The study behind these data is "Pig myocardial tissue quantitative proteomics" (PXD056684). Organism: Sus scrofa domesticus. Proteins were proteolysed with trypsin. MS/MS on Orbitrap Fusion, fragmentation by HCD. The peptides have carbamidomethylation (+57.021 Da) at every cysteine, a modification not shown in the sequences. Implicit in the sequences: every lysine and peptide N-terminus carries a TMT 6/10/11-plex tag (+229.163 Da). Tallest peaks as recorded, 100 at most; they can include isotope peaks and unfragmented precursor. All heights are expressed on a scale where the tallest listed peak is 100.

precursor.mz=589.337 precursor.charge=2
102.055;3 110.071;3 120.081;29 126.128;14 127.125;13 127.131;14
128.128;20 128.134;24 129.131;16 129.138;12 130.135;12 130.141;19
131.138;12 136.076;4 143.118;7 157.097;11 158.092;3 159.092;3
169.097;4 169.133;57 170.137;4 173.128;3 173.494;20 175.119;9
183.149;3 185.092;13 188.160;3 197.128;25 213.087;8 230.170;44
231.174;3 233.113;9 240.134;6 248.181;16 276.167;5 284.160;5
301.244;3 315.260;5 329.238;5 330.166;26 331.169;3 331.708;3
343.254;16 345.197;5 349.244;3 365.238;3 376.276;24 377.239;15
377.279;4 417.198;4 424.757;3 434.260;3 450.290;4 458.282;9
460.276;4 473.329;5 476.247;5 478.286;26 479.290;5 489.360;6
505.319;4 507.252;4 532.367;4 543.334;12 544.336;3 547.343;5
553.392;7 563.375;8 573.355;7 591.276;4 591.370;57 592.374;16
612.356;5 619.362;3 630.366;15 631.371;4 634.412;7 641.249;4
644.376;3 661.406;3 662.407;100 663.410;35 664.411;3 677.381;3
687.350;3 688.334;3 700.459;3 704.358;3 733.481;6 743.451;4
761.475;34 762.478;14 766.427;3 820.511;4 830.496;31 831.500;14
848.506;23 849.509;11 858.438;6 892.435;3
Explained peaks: y2 (233.113), y3 (330.166), y4 (417.198), b1 (377.239), b2 (478.286), b3 (591.370), b4 (662.407), b5 (761.475), b6 (848.506), b2-H2O (460.276), b3-H2O (573.355), b6-H2O (830.496), a1 (349.244), a2 (450.290), a3 (563.375), a4 (634.412), a5 (733.481), a6 (820.511), int(SP-CO) (157.097), int(PV-CO) (169.133), int(SP) (185.092), int(PV) (197.128), int(VSP) (284.160), imm F (120.081), whole tag (230.170), reporter (126.128), reporter (127.125), reporter (127.131), reporter (128.128), reporter (128.134), reporter (129.131), reporter (129.138), reporter (130.135), reporter (130.141), reporter (131.138), int(PV-CO) iso1 (170.137), whole tag iso1 (231.174), y3 iso1 (331.169), b2 iso1 (479.290), b3 iso1 (592.374), b4 iso1 (663.410), b4 iso2 (664.411), b5 iso1 (762.478), b6-H2O iso1 (831.500), b6 iso1 (849.509)
First choice: FTLAVSPVD (99%)
Modifications: only the fixed ones; Molecular formula: C52[13C]4H89N10[15N]O16; Matched intensity: 73%; Backbone bonds with an ion: 7 of 8; Measured neutral mass: 1176.659 Da; Cleavage: one end was not made by the enzyme; Order taken from the database: V8-D9